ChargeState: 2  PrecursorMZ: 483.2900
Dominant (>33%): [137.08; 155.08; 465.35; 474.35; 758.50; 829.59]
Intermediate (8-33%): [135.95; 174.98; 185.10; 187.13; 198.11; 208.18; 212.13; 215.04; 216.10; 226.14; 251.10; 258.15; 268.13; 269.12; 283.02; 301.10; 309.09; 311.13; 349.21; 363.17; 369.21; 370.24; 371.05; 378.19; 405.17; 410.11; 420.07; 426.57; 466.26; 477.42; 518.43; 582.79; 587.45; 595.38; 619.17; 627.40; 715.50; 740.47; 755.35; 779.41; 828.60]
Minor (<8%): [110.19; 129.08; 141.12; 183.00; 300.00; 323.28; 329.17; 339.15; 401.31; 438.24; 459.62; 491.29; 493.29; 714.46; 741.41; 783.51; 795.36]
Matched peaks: 155.08 [y1 +K[Label:13C(6)15N(2)]], 226.14 [y2 +A], 339.15 [y3 +L], 595.38 [y6 +GQA], 758.50 [y7 +Y], 829.59 [y8 +A], 208.18 [b2 +K[Label:13C(6)15N(2)]A], 627.40 [b6], 740.47 [b7 +L], 137.08 [y1-H2O], 783.51 [a8], 410.11 [y4 or b4-H2O], 474.35 [p-H2O^2], 135.95 [imm. Y]
Candidates:
1. K[Label:13C(6)15N(2)]AYGQALAK[Label:13C(6)15N(2)]	99%
Chemical formula: C31[13C]12H72N8[15N]4O12
Calculated monoisotopic mass: 964.5677 Da
Precursor error: -2.3 ppm
Bond coverage: 6 of 8
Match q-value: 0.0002
Protein: Transketolase (TKT, P29401)
Location: 319-327
Order taken from the database: G4-A6

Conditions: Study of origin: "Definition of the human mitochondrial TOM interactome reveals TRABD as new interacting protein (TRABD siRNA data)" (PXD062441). Taxonomy: Homo sapiens. Sample conditions: strain: HEK293 Flp-In T-REx; material: whole cell lysate; medium: SILAC DMEM high glucose with 10% dialyzed FBS; time: 72 h after siRNA transfection; silac mix: TRABD siRNA versus non-targeting siRNA. Digestion protease: trypsin. The measurements used Orbitrap Ascend as the mass spectrometer and HCD for fragmentation. Fragment tolerance: 0.5 m/z.